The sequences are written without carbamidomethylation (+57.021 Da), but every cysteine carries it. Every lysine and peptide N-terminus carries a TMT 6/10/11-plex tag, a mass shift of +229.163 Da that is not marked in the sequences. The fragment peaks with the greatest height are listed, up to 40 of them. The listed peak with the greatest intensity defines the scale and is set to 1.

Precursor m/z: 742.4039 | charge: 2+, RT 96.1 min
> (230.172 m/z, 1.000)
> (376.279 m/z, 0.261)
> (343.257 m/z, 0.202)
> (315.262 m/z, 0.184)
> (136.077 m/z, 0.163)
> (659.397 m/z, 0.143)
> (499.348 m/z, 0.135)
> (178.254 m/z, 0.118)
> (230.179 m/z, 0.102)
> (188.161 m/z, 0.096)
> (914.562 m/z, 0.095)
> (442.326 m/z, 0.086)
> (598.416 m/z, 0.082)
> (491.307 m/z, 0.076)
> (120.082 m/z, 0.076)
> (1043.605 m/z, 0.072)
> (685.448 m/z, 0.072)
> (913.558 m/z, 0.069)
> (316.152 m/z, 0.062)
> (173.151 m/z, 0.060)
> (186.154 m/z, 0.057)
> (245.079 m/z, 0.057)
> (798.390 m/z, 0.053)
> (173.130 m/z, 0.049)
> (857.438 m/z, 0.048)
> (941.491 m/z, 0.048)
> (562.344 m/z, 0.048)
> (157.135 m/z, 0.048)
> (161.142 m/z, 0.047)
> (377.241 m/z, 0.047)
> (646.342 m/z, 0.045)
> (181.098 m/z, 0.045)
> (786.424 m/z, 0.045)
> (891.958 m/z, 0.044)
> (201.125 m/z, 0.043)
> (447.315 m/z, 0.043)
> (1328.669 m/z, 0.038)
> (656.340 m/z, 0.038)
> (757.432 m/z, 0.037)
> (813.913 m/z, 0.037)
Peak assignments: y1 at 376.279, b1 at 377.241, b4 at 798.390, imm F at 120.082, imm Y at 136.077, cleaved tag at 230.172
Top candidate: FYEEYFK
Est. probability: 0.40
Lower-ranked matches: none of these (0.60)

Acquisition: Species of origin: Desulfitobacterium hafniense DCB-2. The sample: strain: DCB-2; material: cells; extract: OFF-Gel peptide fraction; fraction: 01. Protease: trypsin. Note that the data were acquired on Orbitrap Fusion Lumos with HCD fragmentation.